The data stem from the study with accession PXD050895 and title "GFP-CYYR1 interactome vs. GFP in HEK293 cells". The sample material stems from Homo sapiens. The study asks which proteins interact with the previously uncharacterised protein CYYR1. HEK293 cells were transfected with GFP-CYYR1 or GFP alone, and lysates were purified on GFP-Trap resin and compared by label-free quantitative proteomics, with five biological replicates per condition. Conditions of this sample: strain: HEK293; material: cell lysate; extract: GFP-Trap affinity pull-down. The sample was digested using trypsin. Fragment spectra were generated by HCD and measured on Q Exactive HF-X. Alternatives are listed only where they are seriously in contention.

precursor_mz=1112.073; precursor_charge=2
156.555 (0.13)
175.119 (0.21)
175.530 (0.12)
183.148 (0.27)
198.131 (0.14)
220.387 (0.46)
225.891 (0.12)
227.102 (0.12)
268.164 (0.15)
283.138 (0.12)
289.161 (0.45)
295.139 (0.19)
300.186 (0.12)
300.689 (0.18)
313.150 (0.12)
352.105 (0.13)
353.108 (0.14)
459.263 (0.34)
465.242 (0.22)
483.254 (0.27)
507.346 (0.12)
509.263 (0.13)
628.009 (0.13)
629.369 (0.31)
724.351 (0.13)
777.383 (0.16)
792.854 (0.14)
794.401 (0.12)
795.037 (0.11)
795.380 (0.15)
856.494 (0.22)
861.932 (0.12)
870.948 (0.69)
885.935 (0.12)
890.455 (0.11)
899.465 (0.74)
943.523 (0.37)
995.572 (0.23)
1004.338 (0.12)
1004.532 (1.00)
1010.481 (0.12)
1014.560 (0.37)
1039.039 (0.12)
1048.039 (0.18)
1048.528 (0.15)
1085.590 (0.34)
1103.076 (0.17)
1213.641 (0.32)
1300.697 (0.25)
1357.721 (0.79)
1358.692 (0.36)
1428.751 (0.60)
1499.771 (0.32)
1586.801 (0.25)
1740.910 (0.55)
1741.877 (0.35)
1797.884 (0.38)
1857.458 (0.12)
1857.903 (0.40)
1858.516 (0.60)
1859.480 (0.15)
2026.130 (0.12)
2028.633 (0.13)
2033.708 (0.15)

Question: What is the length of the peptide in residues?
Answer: The peptide has 28 residues.

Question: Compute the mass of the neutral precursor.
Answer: 2222.131 Da, from (m/z − 1.00728) × 2.

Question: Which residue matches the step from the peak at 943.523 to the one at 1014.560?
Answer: Measured gap 71.037 versus residue mass 71.037: a match to alanine (A).

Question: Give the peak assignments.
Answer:
mz,ion
175.119,y1
289.161,y3
459.263,y5
629.369,y7
856.494,y10
943.523,y11
1014.560,y12
1085.590,y13
1213.641,y15
1300.697,y16
1357.721,y17
1428.751,y18
1499.771,y19
1586.801,y20
1740.910,y22
870.948,y22++
1797.884,y23
899.465,y23++
1004.532,y25++
1048.039,y26++
313.150,b4
483.254,b6
724.351,b9
795.380,b10
1010.481,b13
861.932,y22-H2O++
890.455,y23-H2O++
1039.039,y26-H2O++
295.139,b4-H2O
465.242,b6-H2O
777.383,b10-H2O
1103.076,p-H2O++
268.164,int. PLG

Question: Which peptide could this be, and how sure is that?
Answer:
- GASPLGPGSAAGSGAAASGGLGLGLGGR - 99%